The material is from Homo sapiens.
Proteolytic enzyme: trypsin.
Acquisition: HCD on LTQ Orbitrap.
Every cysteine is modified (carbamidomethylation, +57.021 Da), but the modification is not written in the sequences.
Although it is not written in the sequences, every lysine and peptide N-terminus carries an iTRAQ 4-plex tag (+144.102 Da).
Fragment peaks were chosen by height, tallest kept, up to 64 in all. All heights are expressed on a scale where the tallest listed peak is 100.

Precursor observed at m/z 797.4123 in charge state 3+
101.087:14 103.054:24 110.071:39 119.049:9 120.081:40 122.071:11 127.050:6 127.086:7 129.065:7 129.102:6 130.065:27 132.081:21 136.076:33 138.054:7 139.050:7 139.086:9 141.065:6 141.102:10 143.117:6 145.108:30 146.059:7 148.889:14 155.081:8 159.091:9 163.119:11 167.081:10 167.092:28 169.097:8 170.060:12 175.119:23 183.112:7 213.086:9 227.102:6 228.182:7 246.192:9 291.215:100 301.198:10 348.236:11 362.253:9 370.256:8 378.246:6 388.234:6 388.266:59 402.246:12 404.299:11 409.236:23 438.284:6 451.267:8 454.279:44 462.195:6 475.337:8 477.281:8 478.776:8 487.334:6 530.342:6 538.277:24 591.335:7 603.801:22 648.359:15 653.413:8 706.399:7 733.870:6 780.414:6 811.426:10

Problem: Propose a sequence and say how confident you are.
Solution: TKPSDEEMLFIYGHYK
Match probability: 0.99
Other contenders: none found

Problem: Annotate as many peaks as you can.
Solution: 291.22 = y1, 454.28 = y2, 120.08 = immonium F, 110.07 = immonium H, 136.08 = immonium Y, 145.11 = whole tag, 538.28 = b7++, 409.24 = b5++, 603.80 = b8++, 648.36 = y4, 811.43 = y5, 591.34 = y3, 733.87 = b10++

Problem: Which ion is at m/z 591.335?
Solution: Peak at m/z 591.335, assigned y3: the last 3 residues (HYK), charge 1+.

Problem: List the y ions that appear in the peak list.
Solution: y1, y2, y3, y4 and y5.

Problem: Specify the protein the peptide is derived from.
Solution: Acyl-CoA-binding protein (DBI, P07108), residues 18 to 33.